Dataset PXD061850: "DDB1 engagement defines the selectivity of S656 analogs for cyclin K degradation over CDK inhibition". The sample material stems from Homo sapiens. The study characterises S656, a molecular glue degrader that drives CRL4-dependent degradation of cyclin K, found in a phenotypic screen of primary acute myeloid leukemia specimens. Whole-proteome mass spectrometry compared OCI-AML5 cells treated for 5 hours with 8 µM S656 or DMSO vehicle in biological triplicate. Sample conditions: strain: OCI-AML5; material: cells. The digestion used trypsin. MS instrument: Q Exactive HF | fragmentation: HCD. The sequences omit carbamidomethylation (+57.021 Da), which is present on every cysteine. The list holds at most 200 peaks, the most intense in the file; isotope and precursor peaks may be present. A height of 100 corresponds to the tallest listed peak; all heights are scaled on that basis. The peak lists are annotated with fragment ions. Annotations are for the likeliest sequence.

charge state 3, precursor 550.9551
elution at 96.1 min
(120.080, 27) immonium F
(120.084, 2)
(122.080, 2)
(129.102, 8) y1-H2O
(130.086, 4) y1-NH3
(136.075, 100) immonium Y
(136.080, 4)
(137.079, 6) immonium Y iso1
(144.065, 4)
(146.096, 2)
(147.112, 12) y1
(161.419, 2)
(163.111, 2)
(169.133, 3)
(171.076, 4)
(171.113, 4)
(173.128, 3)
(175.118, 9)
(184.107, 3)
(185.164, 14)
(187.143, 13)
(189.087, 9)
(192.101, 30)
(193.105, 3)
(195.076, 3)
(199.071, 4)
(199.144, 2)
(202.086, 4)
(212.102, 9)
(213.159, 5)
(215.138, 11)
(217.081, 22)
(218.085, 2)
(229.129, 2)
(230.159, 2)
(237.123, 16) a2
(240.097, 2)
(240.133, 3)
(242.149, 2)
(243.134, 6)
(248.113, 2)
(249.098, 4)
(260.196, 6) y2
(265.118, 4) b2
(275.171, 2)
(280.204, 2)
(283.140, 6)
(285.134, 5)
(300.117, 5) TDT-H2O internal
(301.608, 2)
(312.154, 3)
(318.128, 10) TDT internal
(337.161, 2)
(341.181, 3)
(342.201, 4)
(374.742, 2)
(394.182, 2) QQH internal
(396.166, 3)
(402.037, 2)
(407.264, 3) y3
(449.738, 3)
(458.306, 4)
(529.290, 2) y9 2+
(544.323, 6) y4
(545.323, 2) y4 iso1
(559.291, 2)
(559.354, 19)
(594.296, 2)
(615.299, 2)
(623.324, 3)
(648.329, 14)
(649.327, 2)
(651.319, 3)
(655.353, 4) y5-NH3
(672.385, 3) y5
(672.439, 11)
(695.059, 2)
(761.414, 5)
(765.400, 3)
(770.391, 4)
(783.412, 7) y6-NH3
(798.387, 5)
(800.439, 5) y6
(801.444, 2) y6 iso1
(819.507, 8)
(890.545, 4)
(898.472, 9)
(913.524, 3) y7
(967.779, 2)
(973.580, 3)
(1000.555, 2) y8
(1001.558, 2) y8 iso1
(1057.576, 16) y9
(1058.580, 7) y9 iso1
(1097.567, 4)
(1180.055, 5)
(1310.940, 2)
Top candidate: YTDTLGSIQQHFLK
Probability correct: 99%
Other possibilities: -
Source protein: Proto-oncogene vav (VAV1, P15498)
Location: 209-222
Species: Homo sapiens